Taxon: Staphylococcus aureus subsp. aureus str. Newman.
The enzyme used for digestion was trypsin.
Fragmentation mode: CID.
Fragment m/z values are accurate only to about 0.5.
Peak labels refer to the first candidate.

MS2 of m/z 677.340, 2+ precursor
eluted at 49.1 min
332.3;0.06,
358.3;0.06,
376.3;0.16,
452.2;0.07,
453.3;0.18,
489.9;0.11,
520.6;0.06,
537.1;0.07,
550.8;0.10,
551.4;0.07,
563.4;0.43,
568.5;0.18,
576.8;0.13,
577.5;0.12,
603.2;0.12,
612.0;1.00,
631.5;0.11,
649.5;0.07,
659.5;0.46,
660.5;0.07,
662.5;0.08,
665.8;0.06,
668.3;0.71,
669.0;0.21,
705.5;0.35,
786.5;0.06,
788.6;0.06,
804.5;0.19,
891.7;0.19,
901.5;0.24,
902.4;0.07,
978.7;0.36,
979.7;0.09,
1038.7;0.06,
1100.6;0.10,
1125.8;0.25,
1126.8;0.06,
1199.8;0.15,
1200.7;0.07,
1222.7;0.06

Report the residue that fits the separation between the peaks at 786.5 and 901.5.
The spacing of 115.0 matches aspartate (D), whose residue mass is 115.0.

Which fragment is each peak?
{"453.3": "y_4", "568.5": "y_5", "705.5": "y_6", "804.5": "y_7", "891.7": "y_8", "978.7": "y_9", "489.9": "y_9^2", "1125.8": "y_10", "563.4": "y_10^2", "1222.7": "y_11", "612.0": "y_11^2", "376.3": "b_3", "649.5": "b_6", "786.5": "b_7", "901.5": "b_8", "1100.6": "b_10", "550.8": "b_10^2", "1199.8": "b_11", "551.4": "y_5-NH3", "358.3": "b_3-H2O", "631.5": "b_6-H2O", "668.3": "precursor-H2O^2", "902.4": "b_8 13C", "979.7": "y_9 13C", "1126.8": "y_10 13C", "1200.7": "b_11 13C"}

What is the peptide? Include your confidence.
{"MPFSSVHDAQVK[Label:13C(6)15N(2)]": 0.99}